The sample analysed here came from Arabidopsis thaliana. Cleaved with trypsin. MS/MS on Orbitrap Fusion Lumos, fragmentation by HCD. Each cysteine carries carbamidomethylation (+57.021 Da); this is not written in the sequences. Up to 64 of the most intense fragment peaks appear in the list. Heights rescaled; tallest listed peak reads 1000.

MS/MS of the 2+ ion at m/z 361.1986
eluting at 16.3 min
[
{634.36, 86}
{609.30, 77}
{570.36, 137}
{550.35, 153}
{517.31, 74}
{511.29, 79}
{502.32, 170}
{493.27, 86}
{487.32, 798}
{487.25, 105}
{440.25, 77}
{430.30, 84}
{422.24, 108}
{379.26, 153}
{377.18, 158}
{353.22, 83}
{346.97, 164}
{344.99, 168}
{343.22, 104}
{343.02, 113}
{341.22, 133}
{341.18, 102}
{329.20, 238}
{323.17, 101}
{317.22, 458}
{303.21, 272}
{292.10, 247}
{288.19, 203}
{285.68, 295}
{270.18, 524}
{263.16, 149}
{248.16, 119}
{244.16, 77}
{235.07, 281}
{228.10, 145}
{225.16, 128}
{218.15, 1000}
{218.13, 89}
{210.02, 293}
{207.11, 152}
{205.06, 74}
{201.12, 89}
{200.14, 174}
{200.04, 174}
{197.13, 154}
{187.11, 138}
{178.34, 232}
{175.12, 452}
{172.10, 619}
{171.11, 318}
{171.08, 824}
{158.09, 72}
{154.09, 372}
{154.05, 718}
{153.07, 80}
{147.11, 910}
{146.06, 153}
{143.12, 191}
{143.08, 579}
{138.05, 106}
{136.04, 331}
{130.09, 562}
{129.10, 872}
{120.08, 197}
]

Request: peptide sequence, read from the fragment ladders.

With a charge of 2+, the precursor at m/z 361.1986 amounts to 720.383 Da as a neutral molecule.

Stepping through the y ions from the C-terminus, beginning from water plus a proton (19.018):
y1 147.11: +128.09 = K
y2 218.15: +71.04 = A
y3 317.22: +99.07 = V
y4 430.30: +113.08 = L/I
y5 487.32: +57.02 = G
y6 634.36: +147.04 = M(+15.99)
Delta mass, final y ion to intact peptide (MH+): 87.03 = S

b-ion series, N-terminus onward, starting at 1.007 (a proton):
b2 235.07: +234.06 = maybe M(+15.99) + S; order not shown
b3 292.10: +57.03 = G

The sequence assigned to this spectrum is SM[+15.9949]GLVAK, and its computed mass is 720.384 Da. The steps do not tell L from I, so the letters chosen there are not shown by the ladders.

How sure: 99%
Peak labels: 218.15 y2+ | 147.11 y1+ | 129.10 y1-H2O+ | 171.08 b2-CH4SO+ | 487.32 y5+ | 130.09 y1-NH3+ | 270.18 internal-GLV | 317.22 y3+ | 235.07 b2+ | 292.10 b3+ | 329.20 precursor-CH4SO++ | 200.14 y2-H2O+ | 228.10 b3-CH4SO+ | 570.36 y6-CH4SO+ | 341.22 internal-GLVA | 341.18 b4-CH4SO+ | 201.12 y2-NH3+ | 634.36 y6+ | 430.30 y4+ | 511.29 b6-CH4SO+ | 244.16 y5++ | 440.25 b5-CH4SO+